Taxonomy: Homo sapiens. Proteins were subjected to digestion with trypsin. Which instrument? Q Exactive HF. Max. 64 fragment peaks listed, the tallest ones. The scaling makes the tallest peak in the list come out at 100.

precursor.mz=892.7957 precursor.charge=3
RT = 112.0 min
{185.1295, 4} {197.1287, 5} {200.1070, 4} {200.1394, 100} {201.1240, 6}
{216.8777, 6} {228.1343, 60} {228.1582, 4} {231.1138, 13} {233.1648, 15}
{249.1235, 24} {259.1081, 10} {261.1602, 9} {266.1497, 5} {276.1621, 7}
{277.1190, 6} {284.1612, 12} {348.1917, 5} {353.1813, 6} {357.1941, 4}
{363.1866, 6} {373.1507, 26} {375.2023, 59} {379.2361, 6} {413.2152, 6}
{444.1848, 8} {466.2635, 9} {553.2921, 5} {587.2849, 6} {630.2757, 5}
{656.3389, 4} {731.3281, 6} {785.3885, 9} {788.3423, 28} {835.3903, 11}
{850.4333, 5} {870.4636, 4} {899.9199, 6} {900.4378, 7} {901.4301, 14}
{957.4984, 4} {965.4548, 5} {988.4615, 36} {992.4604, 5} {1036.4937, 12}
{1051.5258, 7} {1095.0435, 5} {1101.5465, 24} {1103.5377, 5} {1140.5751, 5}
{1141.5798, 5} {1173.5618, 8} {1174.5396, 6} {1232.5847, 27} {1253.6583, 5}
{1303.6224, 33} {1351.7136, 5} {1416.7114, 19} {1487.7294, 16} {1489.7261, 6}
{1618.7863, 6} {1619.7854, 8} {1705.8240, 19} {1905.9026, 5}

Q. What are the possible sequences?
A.
- NIFISPVSISMALAMLSLGTC(cam)GHTR (99%)

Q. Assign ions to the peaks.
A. 185.1295: internal-AL; 197.1287: internal-PV; 200.1394: a2; 201.1240: internal-IS; 228.1343: b2; 233.1648: internal-IF-CO; 261.1602: internal-IF; 266.1497: internal-SPV-H2O; 276.1621: y2; 284.1612: internal-SPV; 348.1917: internal-FIS; 357.1941: b3-H2O; 375.2023: b3; 630.2757: y5; 731.3281: y6; 788.3423: y7; 901.4301: y8; 988.4615: y9; 1051.5258: y20 2+; 1095.0435: y21 2+; 1101.5465: y10; 1232.5847: y11; 1303.6224: y12; 1416.7114: y13; 1487.7294: y14; 1618.7863: y15; 1619.7854: y15 isotope; 1705.8240: y16

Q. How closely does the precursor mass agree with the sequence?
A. The error is +2.1 ppm relative to the theoretical m/z of 892.7939.

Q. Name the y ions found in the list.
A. y2, y5, y6, y7, y8, y9, y10, y11, y12, y13, y14, y15, y16, y20 and y21.

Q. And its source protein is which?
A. Corticosteroid-binding globulin (SERPINA6, P08185), residues 62 to 86.